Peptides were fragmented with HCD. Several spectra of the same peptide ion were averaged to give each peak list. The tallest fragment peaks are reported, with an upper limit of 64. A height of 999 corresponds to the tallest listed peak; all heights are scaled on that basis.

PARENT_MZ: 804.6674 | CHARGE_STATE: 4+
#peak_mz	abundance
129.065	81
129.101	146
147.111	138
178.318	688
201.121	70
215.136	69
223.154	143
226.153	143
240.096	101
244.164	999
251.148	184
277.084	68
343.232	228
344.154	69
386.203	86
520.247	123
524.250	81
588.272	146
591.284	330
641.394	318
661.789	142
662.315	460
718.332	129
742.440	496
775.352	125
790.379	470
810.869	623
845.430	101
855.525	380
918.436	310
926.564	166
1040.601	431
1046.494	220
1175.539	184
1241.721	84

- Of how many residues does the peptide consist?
  Number of residues: 31.

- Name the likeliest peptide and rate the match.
  #1 HIGPDAAQQQEM[Oxidation]LNAVGAQSLNALTGQIVPK (confidence 99%)

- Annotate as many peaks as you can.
  129.065 → int. GA
129.101 → y1-H2O
147.111 → y1
201.121 → int. SL
215.136 → int. LT
223.154 → a2
226.153 → y2-H2O
244.164 → y2
251.148 → b2
277.084 → int. EM[Oxidation]
343.232 → y3
344.154 → int. GAQS
386.203 → int. SLNA
520.247 → b5
588.272 → b11^2
591.284 → b6
641.394 → y6
661.789 → b12^2
662.315 → b7
718.332 → b13^2
742.440 → y7
775.352 → b14^2
790.379 → b8
810.869 → b15^2
855.525 → y8
918.436 → b9
926.564 → y9
1040.601 → y10
1046.494 → b10
1175.539 → b11

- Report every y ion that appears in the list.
  y1, y2, y3, y6, y7, y8, y9 and y10.